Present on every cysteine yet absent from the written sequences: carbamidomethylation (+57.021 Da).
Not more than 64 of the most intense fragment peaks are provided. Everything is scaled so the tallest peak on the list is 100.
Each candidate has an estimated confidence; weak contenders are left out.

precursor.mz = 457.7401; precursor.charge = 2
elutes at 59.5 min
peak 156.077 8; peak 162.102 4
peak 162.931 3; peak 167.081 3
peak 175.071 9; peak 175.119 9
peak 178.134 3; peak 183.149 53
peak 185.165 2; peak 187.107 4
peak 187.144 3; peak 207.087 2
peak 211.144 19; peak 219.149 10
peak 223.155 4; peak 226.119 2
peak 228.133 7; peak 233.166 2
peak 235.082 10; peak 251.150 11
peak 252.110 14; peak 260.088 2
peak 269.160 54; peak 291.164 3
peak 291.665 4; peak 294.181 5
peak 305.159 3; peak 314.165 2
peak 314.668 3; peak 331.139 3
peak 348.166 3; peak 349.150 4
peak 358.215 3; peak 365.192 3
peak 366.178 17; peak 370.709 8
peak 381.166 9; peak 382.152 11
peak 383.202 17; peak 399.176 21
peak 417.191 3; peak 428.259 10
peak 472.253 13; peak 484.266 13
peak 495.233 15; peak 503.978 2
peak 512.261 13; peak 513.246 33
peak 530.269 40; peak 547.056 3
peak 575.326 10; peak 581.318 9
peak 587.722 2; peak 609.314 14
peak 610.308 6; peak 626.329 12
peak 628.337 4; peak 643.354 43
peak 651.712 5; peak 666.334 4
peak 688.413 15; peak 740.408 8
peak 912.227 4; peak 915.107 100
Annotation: {"269.16": "y_2", "383.20": "y_3", "530.27": "y_4", "643.35": "y_5", "740.41": "y_6", "370.71": "y_6^2+", "175.07": "b_2", "251.15": "y_2-H2O", "365.19": "y_3-H2O", "366.18": "y_3-NH3", "512.26": "y_4-H2O", "513.25": "y_4-NH3", "626.33": "y_5-NH3", "399.18": "internal FNH", "472.25": "internal PLFN", "609.31": "internal PLFNH"}
Rank 1: SSPLFNHL [99%]
Mods: none
Chemical formula: C42H63N11O12
Theoretical neutral mass: 913.4658 Da
Error: -0.1 ppm
Matched intensity: 43%
Backbone bonds with an ion: 5 of 7
Neutral mass: 913.466 Da
Peptide ends: one end was not made by the enzyme

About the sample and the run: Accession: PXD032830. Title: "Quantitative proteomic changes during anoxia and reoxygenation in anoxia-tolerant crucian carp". Sample details: organism: Carassius carassius. Proteins were digested with trypsin. Mass spectrometer used: Q Exactive.